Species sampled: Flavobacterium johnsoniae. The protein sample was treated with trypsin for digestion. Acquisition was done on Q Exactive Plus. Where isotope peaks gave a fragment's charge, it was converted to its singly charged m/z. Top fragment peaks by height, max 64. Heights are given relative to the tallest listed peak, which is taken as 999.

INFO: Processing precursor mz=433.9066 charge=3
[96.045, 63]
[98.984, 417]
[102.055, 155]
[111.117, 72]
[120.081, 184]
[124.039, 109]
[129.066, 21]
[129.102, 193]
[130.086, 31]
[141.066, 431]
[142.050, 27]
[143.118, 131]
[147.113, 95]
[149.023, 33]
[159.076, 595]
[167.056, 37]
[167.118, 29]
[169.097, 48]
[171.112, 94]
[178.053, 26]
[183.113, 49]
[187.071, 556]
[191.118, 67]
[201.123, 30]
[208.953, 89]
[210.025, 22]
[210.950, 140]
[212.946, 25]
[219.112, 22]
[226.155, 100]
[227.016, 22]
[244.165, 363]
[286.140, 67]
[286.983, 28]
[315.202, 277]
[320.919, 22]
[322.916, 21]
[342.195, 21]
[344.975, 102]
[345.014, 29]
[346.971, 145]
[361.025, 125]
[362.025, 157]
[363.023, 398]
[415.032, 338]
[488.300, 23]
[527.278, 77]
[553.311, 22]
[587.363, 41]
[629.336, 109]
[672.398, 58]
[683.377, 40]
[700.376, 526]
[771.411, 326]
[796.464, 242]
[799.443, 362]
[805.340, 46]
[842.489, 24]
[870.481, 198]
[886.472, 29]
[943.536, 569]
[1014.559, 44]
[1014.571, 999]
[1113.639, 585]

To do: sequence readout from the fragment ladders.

In neutral form, the 3+ precursor at m/z 433.9066 has a mass of 1298.698 Da.

Stepping through the y ions from the C-terminus, beginning from water plus a proton (19.018):
y1 147.113: +128.095 = K
y2 244.165: +97.052 = P
y3 315.202: +71.037 = A
y5 527.278: +212.076 = a gap (could be D + P, in either order)
y6 683.377: +156.099 = R
y7 796.464: +113.087 = L/I
y8 943.536: +147.072 = F
y9 1014.571: +71.035 = A
y10 1113.639: +99.068 = V
Whole peptide (MH+) minus the last y ion: 186.07 = a gap (could be W, or A + D, or E + G, in either order)

From a start of one proton (1.007), the b ions read from the N-terminal end:
b ion 187.071: +186.064 = a gap (could be W, or A + D, or E + G, in either order)
b ion 286.140: +99.069 = V
b ion 870.481: +584.341 = a stretch that the mass alone does not identify

Between the cleavages of b 870.481 and y 527.278, by the precursor mass: 97.05 = P
Between the cleavages of b 870.481 and y 315.202, by the precursor mass: 115.03 = D

These singly charged ions give only part of the sequence: [gap 186.064]VAFLRPDAPK. Each L may be isoleucine.

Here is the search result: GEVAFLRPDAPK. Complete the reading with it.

186.064 = GE (calculated 186.064)
The peptide's calculated mass is 1298.698 Da.

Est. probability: 0.99
Interpreted peaks:
* 147.113 = y1
* 244.165 = y2
* 315.202 = y3
* 527.278 = y5
* 683.377 = y6
* 342.195 = y6²⁺
* 796.464 = y7
* 943.536 = y8
* 1014.571 = y9
* 1113.639 = y10
* 187.071 = b2
* 286.140 = b3
* 870.481 = b8
* 129.102 = y1-H2O
* 130.086 = y1-NH3
* 226.155 = y2-H2O
* 159.076 = a2
* 842.489 = a8
* 143.118 = internal-VA-CO
* 169.097 = internal-AP
* 171.112 = internal-VA
* 191.118 = internal-AF-CO
* 219.112 = internal-AF
* 488.300 = internal-AFLR
* 102.055 = imm E
* 120.081 = imm F